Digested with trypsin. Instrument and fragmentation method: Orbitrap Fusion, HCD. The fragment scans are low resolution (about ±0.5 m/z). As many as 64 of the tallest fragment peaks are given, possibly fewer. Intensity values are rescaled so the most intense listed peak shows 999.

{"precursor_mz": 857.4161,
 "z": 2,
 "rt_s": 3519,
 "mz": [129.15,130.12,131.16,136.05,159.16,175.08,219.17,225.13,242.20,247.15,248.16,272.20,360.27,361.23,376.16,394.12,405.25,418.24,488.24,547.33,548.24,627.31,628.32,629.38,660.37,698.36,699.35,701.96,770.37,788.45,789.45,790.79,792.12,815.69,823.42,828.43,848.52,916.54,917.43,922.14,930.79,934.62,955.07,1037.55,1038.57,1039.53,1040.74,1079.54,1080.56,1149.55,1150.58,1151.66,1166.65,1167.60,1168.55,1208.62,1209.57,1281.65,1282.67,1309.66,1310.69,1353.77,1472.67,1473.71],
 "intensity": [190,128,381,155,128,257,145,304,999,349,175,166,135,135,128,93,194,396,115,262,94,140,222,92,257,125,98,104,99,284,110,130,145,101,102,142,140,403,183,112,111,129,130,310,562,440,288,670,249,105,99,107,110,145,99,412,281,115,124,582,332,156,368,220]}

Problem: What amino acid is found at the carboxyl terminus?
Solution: Arginine (R).

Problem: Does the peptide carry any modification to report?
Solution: None.

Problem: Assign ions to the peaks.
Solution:
175.08 y1 +R
361.23 y2 +W
418.24 y3 +G
547.33 y4 +E
660.37 y5 +L
788.45 y6 +Q
916.54 y7 +Q
1079.54 y8 +Y
1208.62 y9 +E
1309.66 y10 +T
1472.67 y11 +Y
242.20 b2 +LQ
405.25 b3 +Y
1167.60 b9
1353.77 b11 +EG
225.13 b2-NH3
488.24 b4-H2O
1149.55 b9-H2O
770.37 a6 or y6-H2O
848.52 precursor-H2O 2+
136.05 immonium Y
159.16 immonium W
548.24 y4 isotope
789.45 y6 isotope
917.43 y7 isotope
1080.56 y8 isotope
1168.55 b9 isotope
1209.57 y9 isotope
1310.69 y10 isotope
1473.71 y11 isotope

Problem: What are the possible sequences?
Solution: LQYTEYQQLEGWR
Match confidence: secure
Next best: n/a

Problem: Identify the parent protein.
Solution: Transcription factor CP2-like protein 1 (Tfcp2l1, Q3UNW5), residues 109 to 121.

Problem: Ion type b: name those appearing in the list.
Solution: b2, b3, b9 and b11.

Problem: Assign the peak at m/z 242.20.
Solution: Peak at m/z 242.20, assigned b2: the first 2 residues (LQ), charge 1+.